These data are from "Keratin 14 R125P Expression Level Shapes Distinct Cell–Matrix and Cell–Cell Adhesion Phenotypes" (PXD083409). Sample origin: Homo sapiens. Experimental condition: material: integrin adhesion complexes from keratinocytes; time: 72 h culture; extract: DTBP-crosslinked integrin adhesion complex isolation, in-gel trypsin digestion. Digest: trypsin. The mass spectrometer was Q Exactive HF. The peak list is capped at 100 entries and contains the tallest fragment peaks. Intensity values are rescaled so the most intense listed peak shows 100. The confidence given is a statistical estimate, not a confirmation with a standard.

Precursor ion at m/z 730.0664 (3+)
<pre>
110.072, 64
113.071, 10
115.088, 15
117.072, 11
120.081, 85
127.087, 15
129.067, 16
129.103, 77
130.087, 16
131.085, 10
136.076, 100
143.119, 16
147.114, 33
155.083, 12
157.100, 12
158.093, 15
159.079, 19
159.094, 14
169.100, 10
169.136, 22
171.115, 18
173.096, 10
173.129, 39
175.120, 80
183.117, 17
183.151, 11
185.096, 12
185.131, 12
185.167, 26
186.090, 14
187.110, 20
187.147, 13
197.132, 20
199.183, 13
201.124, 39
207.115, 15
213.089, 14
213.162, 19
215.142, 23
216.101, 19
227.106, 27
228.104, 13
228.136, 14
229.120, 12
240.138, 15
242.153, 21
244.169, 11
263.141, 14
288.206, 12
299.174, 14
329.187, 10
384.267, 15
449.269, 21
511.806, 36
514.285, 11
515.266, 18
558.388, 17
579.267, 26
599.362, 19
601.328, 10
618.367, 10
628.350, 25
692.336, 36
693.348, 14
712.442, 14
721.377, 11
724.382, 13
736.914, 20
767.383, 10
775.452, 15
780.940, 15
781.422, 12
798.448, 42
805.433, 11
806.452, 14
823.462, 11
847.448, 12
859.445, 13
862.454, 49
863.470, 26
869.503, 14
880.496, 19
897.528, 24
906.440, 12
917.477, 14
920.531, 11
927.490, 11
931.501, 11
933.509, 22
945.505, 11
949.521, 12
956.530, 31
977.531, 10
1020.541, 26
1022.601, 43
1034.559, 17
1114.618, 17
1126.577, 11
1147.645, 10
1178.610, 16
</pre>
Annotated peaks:
mz,ion
175.120,y1
579.267,y4
692.336,y5
805.433,y6
862.454,y7
933.509,y8
1020.541,y9
1178.610,y11
859.445,y16^2+
157.100,b1
384.267,b3
599.362,b5
712.442,b6
897.528,b8
449.269,b8^2+
628.350,b12^2+
158.093,y1-17
515.266,y4-64
956.530,y9-64
823.462,b7-17
880.496,b8-17
129.103,a1
724.382,parent-17^3+
216.101,int(SAG)
242.153,int(AGL)
299.174,int(LQG)
329.187,int(SQL)
Suggested sequence: [+43.0058]-LVKSQLQGLSASAGLLEQM[+15.9949]R
Confidence in the match: fairly high, 85%
Mods: carbamylation on the N-terminus and oxidation on M19 | Calculated mass: 2187.1682 Da | Species: Homo sapiens | Observed mass: 2187.177 Da | Stretches of unproven order: V2-K3, Q7-G8, S10-A11, E17-M19